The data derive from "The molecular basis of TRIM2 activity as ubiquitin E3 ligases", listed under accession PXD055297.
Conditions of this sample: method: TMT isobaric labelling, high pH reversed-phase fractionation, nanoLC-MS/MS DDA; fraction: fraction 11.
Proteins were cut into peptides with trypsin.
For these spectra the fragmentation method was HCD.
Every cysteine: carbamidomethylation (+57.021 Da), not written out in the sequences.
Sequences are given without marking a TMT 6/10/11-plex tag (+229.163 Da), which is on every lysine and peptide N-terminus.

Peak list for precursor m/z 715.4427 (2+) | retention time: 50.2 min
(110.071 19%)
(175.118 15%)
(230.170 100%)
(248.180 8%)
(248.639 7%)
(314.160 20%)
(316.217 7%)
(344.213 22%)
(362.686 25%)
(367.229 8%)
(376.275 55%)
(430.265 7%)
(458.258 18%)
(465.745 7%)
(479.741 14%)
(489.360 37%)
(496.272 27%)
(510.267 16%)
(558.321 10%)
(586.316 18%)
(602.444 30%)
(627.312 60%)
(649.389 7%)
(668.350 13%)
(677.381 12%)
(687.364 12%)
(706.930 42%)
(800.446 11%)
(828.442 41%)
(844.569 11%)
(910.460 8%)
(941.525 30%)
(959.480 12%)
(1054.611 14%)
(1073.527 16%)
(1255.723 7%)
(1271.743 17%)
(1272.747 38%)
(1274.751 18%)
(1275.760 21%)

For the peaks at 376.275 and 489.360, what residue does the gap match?
Gap of 113.085 observed, consistent with residue mass 113.084 for leucine or isoleucine (L/I).

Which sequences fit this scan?
NNQEIILK
Match confidence: very strong
Alternatives: nothing close

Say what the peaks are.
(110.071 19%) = ?
(175.118 15%) = ?
(230.170 100%) = tag ion
(248.180 8%) = ?
(248.639 7%) = ?
(314.160 20%) = ?
(316.217 7%) = a1+
(344.213 22%) = b1+
(362.686 25%) = ?
(367.229 8%) = ?
(376.275 55%) = y1+
(430.265 7%) = a2+
(458.258 18%) = b2+
(465.745 7%) = ?
(479.741 14%) = ?
(489.360 37%) = y2+
(496.272 27%) = ?
(510.267 16%) = ?
(558.321 10%) = a3+
(586.316 18%) = b3+
(602.444 30%) = y3+
(627.312 60%) = ?
(649.389 7%) = ?
(668.350 13%) = ?
(677.381 12%) = ?
(687.364 12%) = ?
(706.930 42%) = parent-NH3++
(800.446 11%) = a5+
(828.442 41%) = b5+
(844.569 11%) = y5+
(910.460 8%) = ?
(941.525 30%) = b6+
(959.480 12%) = ?
(1054.611 14%) = b7+
(1073.527 16%) = ?
(1255.723 7%) = ?
(1271.743 17%) = ?
(1272.747 38%) = ?
(1274.751 18%) = ?
(1275.760 21%) = ?

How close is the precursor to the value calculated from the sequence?
Calc. m/z 715.4426, error +0.2 ppm.

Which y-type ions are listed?
y1, y2, y3 and y5.

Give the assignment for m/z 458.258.
Peak at m/z 458.258, assigned b2+: the first 2 residues (NN), charge 1+.